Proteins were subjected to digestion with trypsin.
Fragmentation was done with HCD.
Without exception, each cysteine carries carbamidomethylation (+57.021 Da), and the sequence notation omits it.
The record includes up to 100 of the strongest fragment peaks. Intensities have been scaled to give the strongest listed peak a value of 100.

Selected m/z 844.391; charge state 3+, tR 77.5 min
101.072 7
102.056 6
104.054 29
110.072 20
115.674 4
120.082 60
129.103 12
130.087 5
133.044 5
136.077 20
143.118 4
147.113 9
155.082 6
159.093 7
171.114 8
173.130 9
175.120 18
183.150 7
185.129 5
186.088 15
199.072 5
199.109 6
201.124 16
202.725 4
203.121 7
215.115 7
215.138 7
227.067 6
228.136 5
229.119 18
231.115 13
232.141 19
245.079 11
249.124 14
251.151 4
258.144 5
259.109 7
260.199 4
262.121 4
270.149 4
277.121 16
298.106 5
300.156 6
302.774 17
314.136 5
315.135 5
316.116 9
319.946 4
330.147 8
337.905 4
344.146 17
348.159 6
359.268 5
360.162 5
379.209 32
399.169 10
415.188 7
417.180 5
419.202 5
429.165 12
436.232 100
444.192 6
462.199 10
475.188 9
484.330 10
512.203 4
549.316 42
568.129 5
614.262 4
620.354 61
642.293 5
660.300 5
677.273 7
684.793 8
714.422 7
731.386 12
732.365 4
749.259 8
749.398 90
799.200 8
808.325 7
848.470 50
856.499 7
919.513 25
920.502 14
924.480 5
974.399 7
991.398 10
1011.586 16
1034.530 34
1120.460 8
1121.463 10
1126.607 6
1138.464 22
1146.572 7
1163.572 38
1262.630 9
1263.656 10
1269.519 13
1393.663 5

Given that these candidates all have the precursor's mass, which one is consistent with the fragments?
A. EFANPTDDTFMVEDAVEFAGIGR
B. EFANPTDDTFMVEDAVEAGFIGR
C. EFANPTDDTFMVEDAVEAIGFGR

EFANPTDDTFMVEDAVEAIGFGR, labeled C. b and y ions with a match: 17 for A, 18 for B and 20 for C.

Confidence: 99%
Peak annotations:
102.06 → a1
104.05 → M immonium
120.08 → F immonium
143.12 → internal-AV-CO
171.11 → internal-AV
175.12 → y1
185.13 → internal-AI
186.09 → internal-AN
199.11 → internal-PT
201.12 → internal-VE-CO
203.12 → internal-MV-CO
215.12 → y2-NH3
227.07 → internal-ED-H2O
229.12 → internal-VE
231.12 → internal-MV
232.14 → y2
245.08 → internal-ED
249.12 → a2
259.11 → b2-H2O
262.12 → internal-GFG
277.12 → b2
298.11 → internal-EDA-H2O
300.16 → internal-AVE
314.14 → internal-PTD
316.12 → internal-EDA
330.15 → b3-H2O
344.15 → internal-VED
348.16 → b3
360.16 → internal-MVE
379.21 → y3
419.20 → y4-NH3
429.17 → internal-PTDD
436.23 → y4
444.19 → b4-H2O
462.20 → b4
475.19 → internal-MVED
549.32 → y5
620.35 → y6
642.29 → b6-H2O
660.30 → b6
731.39 → y7-H2O
732.37 → y7-NH3
749.40 → y7
848.47 → y8
919.51 → y9
991.40 → b9
1034.53 → y10
1120.46 → b10-H2O
1121.46 → b10-H2O isotope
1138.46 → b10
1163.57 → y11
1262.63 → y12
1269.52 → b11
1393.66 → y13